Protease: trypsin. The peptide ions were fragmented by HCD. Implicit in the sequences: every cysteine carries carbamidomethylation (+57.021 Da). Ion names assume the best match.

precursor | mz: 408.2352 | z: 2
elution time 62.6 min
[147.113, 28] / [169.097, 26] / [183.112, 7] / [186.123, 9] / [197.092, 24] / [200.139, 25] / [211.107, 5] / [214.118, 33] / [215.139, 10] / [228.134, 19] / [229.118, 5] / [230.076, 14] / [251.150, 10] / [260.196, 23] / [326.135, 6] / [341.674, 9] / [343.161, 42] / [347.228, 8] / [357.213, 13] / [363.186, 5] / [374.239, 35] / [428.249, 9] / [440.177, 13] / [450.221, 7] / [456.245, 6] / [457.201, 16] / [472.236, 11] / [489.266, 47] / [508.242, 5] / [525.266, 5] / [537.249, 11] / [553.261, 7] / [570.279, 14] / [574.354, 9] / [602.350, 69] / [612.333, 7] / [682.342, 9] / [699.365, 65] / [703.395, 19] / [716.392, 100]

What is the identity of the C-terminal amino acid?
Lysine, K.

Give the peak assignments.
147.113 → y1
186.123 → a2
197.092 → b2-NH3
200.139 → internal NL-CO
214.118 → b2
228.134 → internal NL
229.118 → internal LD
230.076 → internal DN
260.196 → y2
343.161 → internal NLD
357.213 → y3-NH3
374.239 → y3
456.245 → internal LDNL
457.201 → internal NLDN
472.236 → y4-NH3
489.266 → y4
602.350 → y5
699.365 → y6-NH3
716.392 → y6

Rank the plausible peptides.
1) VNLDNLK (high, 99%)

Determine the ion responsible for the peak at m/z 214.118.
Identity of m/z 214.118: b2 - the first 2 residues (VN), charge 1+.

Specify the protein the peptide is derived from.
Protein kinase domain-containing protein (B9G79_03640, A0A1Z3N5I6, Bdellovibrio bacteriovorus), residues 373 to 379 (other genes whose proteins hold it: 2).

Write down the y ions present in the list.
y1, y2, y3, y4, y5 and y6.

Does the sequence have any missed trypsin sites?
None.